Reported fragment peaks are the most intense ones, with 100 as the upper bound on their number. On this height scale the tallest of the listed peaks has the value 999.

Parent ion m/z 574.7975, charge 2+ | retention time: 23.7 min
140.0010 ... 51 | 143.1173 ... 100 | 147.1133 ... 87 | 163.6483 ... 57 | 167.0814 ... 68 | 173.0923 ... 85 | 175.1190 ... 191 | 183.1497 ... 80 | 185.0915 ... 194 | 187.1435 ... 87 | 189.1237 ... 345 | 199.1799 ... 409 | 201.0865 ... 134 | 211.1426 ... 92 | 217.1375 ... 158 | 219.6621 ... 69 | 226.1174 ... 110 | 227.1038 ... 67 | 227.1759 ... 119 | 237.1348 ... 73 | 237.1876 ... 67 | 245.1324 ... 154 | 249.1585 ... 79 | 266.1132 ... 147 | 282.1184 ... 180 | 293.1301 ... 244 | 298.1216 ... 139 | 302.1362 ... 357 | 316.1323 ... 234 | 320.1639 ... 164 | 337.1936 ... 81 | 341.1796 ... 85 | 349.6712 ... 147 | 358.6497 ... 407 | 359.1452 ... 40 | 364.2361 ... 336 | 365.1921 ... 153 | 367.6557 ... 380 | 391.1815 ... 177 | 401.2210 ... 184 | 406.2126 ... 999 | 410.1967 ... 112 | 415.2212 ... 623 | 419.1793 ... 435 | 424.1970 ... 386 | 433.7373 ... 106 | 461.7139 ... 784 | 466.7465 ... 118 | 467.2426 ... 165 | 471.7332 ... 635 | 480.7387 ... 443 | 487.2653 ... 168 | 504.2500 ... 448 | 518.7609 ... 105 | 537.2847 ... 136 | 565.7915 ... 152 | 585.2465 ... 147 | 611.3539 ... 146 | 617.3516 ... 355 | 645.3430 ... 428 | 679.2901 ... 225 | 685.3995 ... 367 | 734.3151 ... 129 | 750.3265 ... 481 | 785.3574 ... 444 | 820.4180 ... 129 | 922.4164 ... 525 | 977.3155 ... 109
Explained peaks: 189.1237: y2; 320.1639: y3; 504.2500: y5; 349.6712: y7^2; 785.3574: y8; 922.4164: y9; 461.7139: y9^2; 227.1759: b2; 364.2361: b3; 645.3430: b6; 415.2212: b8^2; 480.7387: b9^2; 537.2847: b10^2; 406.2126: b8-18^2; 471.7332: b9-18^2; 199.1799: a2; 617.3516: a6; 565.7915: precursor-18^2; 167.0814: internal PS-18; 185.0915: internal PS; 217.1375: internal ML-28; 245.1324: internal ML; 282.1184: internal HSG; 298.1216: internal PSM-18; 316.1323: internal PSM; 419.1793: internal HSGH
Top candidate: ILHSGHPSMLG 99%
Mass error: -0.3 ppm
Share of listed intensity explained: 58%
Cleavages seen: 7 of 10
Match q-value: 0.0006
Measured neutral mass: 1147.580 Da
Stretches of unproven order: G5-H6, P7-S8

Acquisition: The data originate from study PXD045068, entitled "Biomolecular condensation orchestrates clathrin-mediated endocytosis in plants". This one is from Arabidopsis thaliana. The study asks how the disordered TPLATE complex subunits AtEH1 and AtEH2 drive biomolecular condensation during clathrin-mediated endocytosis in plants. Proximity labelling with AtEH1 fused to TurboID in Arabidopsis cell suspension cultures identified proximal proteins, compared against a large set of TurboID experiments with unrelated baits. The proteins underwent trypsin digestion. The spectra were recorded on Q Exactive.